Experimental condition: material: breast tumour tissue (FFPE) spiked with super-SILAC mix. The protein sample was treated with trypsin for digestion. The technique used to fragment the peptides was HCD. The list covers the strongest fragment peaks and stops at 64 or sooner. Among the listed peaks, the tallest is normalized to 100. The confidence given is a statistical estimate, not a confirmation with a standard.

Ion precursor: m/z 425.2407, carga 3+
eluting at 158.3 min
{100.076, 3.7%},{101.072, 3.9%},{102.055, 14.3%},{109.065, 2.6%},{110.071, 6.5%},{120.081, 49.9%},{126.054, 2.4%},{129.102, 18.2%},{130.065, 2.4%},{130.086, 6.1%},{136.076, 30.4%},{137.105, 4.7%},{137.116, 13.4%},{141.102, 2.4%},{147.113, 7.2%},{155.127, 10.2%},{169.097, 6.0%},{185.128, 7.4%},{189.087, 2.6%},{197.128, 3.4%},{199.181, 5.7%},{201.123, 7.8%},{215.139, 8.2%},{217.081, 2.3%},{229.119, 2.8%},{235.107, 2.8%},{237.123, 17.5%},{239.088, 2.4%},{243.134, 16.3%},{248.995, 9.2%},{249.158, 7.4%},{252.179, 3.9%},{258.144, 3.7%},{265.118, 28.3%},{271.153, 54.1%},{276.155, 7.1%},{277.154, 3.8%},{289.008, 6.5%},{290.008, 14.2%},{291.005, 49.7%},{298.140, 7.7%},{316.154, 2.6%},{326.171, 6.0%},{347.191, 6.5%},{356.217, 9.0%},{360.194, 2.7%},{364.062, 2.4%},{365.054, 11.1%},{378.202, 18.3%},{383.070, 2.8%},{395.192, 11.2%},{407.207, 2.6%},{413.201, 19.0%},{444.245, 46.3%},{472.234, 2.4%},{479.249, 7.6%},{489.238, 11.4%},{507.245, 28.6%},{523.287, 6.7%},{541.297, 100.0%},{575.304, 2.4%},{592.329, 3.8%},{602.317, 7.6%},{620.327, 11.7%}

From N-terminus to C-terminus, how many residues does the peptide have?
The peptide has 11 residues.

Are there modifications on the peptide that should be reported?
No, nothing to report.

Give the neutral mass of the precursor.
From (m/z − 1.00728) × 3 we get 1272.700 Da.

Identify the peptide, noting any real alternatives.
TYIELLPPAEK, very strong, 99%

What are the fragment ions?
y1 +K: 147.113
y2 +E: 276.155
y3 +A: 347.191
y4 +P: 444.245
y5 +P: 541.297
y5^2: 271.153
b2 +TY: 265.118
b3 +I: 378.202
b4 +E: 507.245
b5 +L: 620.327
y1-H2O: 129.102
y1-NH3: 130.086
y2-H2O: 258.144
y5-H2O: 523.287
b3-H2O: 360.194
b4-H2O: 489.238
b5-H2O: 602.317
a2: 237.123
a4: 479.249
int. PA-CO: 141.102
int. PA: 169.097
int. IE-CO: 215.139
int. IE: 243.134
int. YI-CO: 249.158
int. YI: 277.154
int. PAE: 298.140
int. IEL: 356.217
int. PPAE: 395.192
immonium E: 102.055
immonium Y: 136.076